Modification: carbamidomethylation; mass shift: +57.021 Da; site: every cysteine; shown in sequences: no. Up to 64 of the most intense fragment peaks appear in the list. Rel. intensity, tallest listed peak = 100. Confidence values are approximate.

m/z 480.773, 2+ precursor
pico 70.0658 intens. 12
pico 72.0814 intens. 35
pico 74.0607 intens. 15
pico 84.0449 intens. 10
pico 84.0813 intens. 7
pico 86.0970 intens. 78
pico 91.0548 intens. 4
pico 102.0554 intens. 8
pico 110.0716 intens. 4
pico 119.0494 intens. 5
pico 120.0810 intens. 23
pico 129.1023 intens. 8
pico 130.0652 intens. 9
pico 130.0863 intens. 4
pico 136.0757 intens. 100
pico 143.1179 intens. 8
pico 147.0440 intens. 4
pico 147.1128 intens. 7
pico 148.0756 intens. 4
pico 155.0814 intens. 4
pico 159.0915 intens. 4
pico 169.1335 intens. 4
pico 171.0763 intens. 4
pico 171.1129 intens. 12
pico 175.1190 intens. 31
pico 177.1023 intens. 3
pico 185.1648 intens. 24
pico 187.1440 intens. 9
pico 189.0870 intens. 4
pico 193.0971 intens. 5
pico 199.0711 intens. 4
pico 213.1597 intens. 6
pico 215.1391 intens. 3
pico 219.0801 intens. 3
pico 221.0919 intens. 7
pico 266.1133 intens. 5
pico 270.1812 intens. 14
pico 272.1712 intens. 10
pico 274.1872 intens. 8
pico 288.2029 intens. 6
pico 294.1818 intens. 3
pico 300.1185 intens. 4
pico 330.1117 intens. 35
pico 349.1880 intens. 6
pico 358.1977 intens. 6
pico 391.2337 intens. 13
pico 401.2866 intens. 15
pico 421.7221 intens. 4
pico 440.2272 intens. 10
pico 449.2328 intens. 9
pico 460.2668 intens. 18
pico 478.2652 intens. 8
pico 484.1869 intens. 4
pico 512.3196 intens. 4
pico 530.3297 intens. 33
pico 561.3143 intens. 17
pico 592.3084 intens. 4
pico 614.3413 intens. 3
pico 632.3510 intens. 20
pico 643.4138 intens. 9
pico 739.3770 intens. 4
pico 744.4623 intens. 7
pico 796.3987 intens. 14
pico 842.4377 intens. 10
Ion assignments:
- 175.1190: y1
- 288.2029: y2
- 401.2866: y3
- 530.3297: y4
- 643.4138: y5
- 744.4623: y6
- 512.3196: y4-18
- 199.0711: b2-18
- 300.1185: b3-18
- 102.0554: a1
- 189.0870: a2
- 74.0607: immonium T
- 84.0449: immonium E-18
- 86.0970: immonium L/I
Sequence: ESTIELLR 99%
Modified residues: none
Chemical formula: C41H73N11O15
Calculated monoisotopic mass: 959.5288 Da
Bond coverage: 6 of 7
Protein match: Branched-chain-amino-acid aminotransferase (Cthe_0856, A3DDR1)
Species: Acetivibrio thermocellus
Neutral mass: 959.531 Da

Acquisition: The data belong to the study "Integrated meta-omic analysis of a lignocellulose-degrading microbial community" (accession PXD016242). Experimental condition: organism: SEM1b microbial consortium (Ruminiclostridium thermocellum, Coprothermobacter proteolyticus, Methanothermobacter thermautotrophicus and others); material: cells from culture; medium: spruce cellulose medium; time: 38 h. Cleaved with trypsin. Run on Q Exactive, fragmented with HCD.